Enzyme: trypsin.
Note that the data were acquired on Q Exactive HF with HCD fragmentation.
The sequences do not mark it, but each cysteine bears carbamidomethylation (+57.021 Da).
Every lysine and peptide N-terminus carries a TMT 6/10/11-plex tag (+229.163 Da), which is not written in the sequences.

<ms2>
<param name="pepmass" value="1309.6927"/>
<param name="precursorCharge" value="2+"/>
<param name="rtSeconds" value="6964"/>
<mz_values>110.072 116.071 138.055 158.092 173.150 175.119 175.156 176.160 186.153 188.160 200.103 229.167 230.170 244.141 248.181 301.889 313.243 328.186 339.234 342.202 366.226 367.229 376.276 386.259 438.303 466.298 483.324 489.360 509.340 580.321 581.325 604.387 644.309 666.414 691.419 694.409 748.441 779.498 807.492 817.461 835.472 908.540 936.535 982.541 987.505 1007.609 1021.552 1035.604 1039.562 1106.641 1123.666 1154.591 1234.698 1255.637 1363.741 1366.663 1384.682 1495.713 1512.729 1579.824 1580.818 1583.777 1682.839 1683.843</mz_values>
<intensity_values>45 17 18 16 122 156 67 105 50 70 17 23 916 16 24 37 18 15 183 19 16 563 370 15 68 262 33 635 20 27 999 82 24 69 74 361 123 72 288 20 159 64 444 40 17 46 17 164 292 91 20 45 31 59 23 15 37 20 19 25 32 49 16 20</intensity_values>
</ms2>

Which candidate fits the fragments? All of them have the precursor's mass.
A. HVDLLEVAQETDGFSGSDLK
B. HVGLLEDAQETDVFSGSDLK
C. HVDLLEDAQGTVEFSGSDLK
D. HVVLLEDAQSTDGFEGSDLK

HVDLLEVAQETDGFSGSDLK, labeled A. A count of matched b and y ions gives 25 for A, 9 for B, 14 for C and 13 for D.

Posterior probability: 99%
Ion assignments:
110.07	imm(H)
200.10	AQ internal
230.17	whole tag
328.19	VDL internal
339.23	a1
342.20	DLL internal
367.23	b1
376.28	y1
438.30	a2
466.30	b2
489.36	y2
581.33	b3
604.39	y3
666.41	a4
691.42	y4
694.41	b4
748.44	y5
779.50	a5
807.49	b5
817.46	y6-H2O
835.47	y6
908.54	a6
936.54	b6
982.54	y7
1007.61	a7
1021.55	y8-H2O
1035.60	b7
1039.56	y8
1106.64	b8
1154.59	y9
1234.70	b9
1255.64	y10
1363.74	b10
1366.66	y11-H2O
1384.68	y11
1495.71	y12-NH3
1512.73	y12
1579.82	b12
1580.82	b12 isotope
1583.78	y13
1682.84	y14
1683.84	y14 isotope